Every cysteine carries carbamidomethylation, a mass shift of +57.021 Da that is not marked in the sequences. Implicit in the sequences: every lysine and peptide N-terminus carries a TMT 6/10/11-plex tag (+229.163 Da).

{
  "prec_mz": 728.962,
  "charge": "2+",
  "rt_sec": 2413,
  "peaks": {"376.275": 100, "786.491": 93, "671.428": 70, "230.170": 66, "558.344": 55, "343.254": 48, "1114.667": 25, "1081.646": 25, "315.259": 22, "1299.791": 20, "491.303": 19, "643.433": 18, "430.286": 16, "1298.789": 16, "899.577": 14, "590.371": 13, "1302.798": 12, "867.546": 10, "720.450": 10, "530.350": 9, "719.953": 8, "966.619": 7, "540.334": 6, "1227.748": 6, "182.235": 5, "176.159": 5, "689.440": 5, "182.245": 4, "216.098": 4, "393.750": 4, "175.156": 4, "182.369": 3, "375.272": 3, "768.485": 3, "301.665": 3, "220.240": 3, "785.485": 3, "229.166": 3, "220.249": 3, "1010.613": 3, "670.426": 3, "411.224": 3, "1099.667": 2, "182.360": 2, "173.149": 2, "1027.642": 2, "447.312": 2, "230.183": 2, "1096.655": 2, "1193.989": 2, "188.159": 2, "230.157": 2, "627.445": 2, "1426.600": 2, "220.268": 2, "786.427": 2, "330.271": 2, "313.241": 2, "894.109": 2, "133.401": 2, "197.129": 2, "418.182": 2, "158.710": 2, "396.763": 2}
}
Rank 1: ISQLPVVDK
Chance of being right: 99%
Molecular formula: C61[13C]8H119N13[15N]2O18
Calculated mass: 1455.9067 Da
Cleavages seen: 8 of 8
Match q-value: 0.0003
Source protein: CBS domain-containing protein (DQK91_10005, A0A6P1ZHV5)
Protein positions: 32-40
Taxon: Oceanidesulfovibrio marinus
Order not shown by the fragments: none
Assignments:
* 376.28 = y1
* 786.49 = y5
* 671.43 = b4
* 230.17 = whole tag
* 558.34 = b3
* 343.25 = b1
* 1114.67 = y8
* 1081.65 = b8
* 315.26 = a1
* 491.30 = y2
* 643.43 = a4
* 430.29 = b2
* 899.58 = y6
* 590.37 = y3
* 867.55 = b6
* 720.45 = parent-NH3^2+
* 530.35 = a3
* 719.95 = parent-H2O^2+
* 966.62 = b7
* 540.33 = b3-H2O
* 689.44 = y4
* 216.10 = int SQ
* 393.75 = y5^2+
* 768.49 = b5
* 1010.61 = y7-NH3
* 411.22 = int PVVD
* 1027.64 = y7
* 1096.66 = y8-H2O
* 197.13 = int PV

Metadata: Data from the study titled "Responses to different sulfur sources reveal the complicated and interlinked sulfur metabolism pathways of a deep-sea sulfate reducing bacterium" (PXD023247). The material is from Oceanidesulfovibrio marinus. Recorded for this sample: run type: fraction series; strain: CS1; material: cells. The sample was digested using trypsin. Instrument and fragmentation method: Q Exactive Plus, HCD.